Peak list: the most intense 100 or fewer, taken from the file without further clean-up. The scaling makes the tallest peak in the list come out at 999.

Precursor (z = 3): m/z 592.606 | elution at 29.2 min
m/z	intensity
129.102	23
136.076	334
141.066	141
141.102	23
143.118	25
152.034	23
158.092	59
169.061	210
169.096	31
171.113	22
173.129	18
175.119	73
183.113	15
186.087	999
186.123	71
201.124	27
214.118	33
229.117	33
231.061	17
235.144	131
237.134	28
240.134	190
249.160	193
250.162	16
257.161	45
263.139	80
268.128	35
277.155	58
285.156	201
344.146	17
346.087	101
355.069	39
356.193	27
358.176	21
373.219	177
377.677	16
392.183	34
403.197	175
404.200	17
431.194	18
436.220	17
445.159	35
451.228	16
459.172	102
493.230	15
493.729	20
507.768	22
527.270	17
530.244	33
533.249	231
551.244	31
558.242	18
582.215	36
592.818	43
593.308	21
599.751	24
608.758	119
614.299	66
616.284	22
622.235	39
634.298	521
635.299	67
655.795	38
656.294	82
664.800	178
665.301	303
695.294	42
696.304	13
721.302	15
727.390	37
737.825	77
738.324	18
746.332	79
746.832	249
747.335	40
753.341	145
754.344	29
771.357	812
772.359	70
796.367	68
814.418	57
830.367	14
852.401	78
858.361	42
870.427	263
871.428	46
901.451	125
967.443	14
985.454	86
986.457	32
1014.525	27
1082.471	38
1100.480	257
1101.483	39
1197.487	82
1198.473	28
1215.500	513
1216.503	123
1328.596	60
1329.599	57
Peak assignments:
m/z 186.087: b2
m/z 771.357: y6
m/z 634.298: y5
m/z 1215.500: y10
m/z 136.076: imm(Y)
m/z 870.427: y7
m/z 1100.480: y9
m/z 533.249: y4
m/z 169.061: b2-NH3
m/z 285.156: b3
m/z 249.160: int YL-CO
m/z 664.800: y11²⁺
m/z 373.219: y3
m/z 753.341: y6-H2O
m/z 235.144: int VY-CO
m/z 1216.503: y10 M+1
m/z 459.172: int LDDD
m/z 346.087: int DDD
m/z 985.454: y8
m/z 1197.487: y10-H2O
m/z 263.139: int VY
m/z 746.332: y12²⁺
m/z 175.119: y1
m/z 186.123: int NV-CO
m/z 772.359: y6 M+1
m/z 635.299: y5 M+1
m/z 1328.596: y11
m/z 158.092: a2
m/z 277.155: int YL
m/z 1329.599: y11 M+1
m/z 871.428: y7 M+1
m/z 257.161: a3
m/z 1101.483: y9 M+1
m/z 655.795: y11-H2O²⁺
m/z 1082.471: y9-H2O
m/z 268.128: b3-NH3
m/z 445.159: int DDDV
m/z 392.183: int YLD
m/z 229.117: int LD
m/z 214.118: int NV
m/z 986.457: y8 M+1
m/z 754.344: y6-H2O M+1
m/z 237.134: int VH
m/z 1198.473: y10-NH3
m/z 356.193: y3-NH3
m/z 201.124: int LD-CO
m/z 616.284: y5-H2O
m/z 431.194: b4-NH3
m/z 344.146: int LDD
m/z 231.061: int DD
m/z 250.162: int YL-CO M+1
m/z 493.230: y8²⁺
m/z 967.443: y8-H2O
Ranking:
1) ANVYLDDDVHTC[Carbamidomethyl]PTR | 99%
PTMs: carbamidomethylation on C12; Theoretical neutral mass: 1774.7944 Da; From protein: Aromatic amino acid beta-eliminating lyase/threonine aldolase domain-containing protein (SMACR_00221, A0A8S9A1C0); Residues: 183-197; Taxon: Sordaria macrospora
Probably co-isolated: GLLSSISSHAGR/2 at m/z 592.82, with b2 171.113, y5 527.270, y6 614.299, y7 727.390, y8 814.418, y9 901.451

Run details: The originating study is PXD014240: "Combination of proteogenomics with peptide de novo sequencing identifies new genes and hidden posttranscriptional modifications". The sample analysed here came from Sordaria macrospora. Protease used: trypsin.